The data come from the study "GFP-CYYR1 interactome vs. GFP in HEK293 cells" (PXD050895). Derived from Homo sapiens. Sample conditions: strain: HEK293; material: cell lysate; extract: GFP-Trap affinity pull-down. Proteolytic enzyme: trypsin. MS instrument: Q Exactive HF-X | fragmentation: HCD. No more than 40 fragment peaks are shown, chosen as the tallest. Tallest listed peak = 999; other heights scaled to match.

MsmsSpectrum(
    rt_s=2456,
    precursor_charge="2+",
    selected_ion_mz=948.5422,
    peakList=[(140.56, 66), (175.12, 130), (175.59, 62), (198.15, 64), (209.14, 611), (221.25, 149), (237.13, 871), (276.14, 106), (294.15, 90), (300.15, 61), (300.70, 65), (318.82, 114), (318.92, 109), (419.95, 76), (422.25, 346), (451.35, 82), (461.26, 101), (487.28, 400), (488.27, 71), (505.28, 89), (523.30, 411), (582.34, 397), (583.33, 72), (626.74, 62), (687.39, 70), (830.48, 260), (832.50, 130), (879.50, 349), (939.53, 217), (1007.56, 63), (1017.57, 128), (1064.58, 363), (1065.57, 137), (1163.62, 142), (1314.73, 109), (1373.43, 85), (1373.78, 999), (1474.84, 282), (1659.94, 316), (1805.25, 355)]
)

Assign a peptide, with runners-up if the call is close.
{"HVGKTPIVGQPSIPGGPVR": 0.99}

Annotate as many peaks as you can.
1373.78 = y_14+, 237.13 = b_2+, 209.14 = a_2+, 523.30 = b_5+, 582.34 = y_6+, 1064.58 = y_11+, 879.50 = y_9+, 422.25 = b_4+, 1659.94 = y_17+, 1474.84 = y_15+, 830.48 = y_17++, 939.53 = prec-H2O++, 832.50 = b_8+, 175.12 = y_1+, 1017.57 = b_10+, 1314.73 = b_13+, 276.14 = b_3-H2O+, 294.15 = b_3+, 505.28 = b_5-H2O+, 687.39 = y_14++, 1007.56 = y_10+

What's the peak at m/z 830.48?
It is y_17++ at m/z 830.48: the last 17 residues (GKTPIVGQPSIPGGPVR), charge 2+.

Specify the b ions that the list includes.
b2, b3, b4, b5, b8, b10 and b13.

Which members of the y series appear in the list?
y1, y6, y9, y10, y11, y14, y15 and y17.

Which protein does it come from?
Alpha-2-HS-glycoprotein (AHSG, P12763, Bos taurus), residues 330 to 348.